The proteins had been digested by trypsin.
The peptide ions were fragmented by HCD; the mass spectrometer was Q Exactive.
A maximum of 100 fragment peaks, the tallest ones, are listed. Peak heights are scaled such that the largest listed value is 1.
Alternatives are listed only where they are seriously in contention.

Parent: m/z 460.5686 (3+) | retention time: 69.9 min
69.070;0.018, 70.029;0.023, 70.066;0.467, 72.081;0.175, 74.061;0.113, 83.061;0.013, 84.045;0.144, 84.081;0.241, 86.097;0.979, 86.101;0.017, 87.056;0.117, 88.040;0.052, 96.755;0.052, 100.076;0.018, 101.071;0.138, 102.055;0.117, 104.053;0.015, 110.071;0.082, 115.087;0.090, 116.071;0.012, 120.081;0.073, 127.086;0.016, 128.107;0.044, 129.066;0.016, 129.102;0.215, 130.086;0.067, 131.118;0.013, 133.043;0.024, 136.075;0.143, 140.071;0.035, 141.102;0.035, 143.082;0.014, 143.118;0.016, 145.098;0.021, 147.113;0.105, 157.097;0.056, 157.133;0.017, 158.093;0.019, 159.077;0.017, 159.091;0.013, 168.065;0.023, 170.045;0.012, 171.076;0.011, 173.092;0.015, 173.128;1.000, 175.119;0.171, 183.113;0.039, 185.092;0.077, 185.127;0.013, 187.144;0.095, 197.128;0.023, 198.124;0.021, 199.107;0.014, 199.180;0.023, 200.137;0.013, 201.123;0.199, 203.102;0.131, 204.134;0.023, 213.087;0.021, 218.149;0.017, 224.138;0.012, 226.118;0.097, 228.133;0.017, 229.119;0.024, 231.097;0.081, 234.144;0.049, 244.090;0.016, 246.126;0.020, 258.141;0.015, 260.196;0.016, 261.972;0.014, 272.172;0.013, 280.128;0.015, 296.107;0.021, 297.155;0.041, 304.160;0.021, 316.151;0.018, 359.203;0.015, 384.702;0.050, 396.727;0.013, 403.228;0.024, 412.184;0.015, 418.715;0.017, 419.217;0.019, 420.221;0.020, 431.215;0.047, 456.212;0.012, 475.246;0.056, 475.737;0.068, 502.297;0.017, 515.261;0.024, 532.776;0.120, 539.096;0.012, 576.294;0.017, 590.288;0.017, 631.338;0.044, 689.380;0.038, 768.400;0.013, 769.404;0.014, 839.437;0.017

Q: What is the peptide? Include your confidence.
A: SLDPQAHEVVER
P(correct): 0.99

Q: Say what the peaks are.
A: 70.066 [Imm-P] | 72.081 [Imm-V] | 84.045 [Imm-E-H2O] | 86.097 [Imm-L/I] | 88.040 [Imm-D] | 101.071 [Imm-Q] | 102.055 [Imm-E] | 110.071 [Imm-H] | 158.093 [y1-NH3] | 173.128 [a2] | 175.119 [y1] | 183.113 [b2-H2O] | 185.092 [internal DP-CO] | 198.124 [internal PQ-CO] | 201.123 [b2] | 213.087 [internal DP] | 226.118 [internal PQ] | 229.119 [internal LD] | 297.155 [internal PQA] | 304.160 [y2] | 316.151 [b3] | 384.702 [y6++] | 403.228 [y3] | 412.184 [internal DPQA] | 420.221 [y7++] | 475.246 [y8-H2O++] | 475.737 [y8-NH3++] | 502.297 [y4] | 532.776 [y9++] | 590.288 [y10++] | 631.338 [y5] | 768.400 [y6] | 839.437 [y7]

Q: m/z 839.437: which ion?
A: The ion y7 accounts for m/z 839.437: the last 7 residues (AHEVVER), charge 1+.

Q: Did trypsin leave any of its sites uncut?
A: The peptide contains none.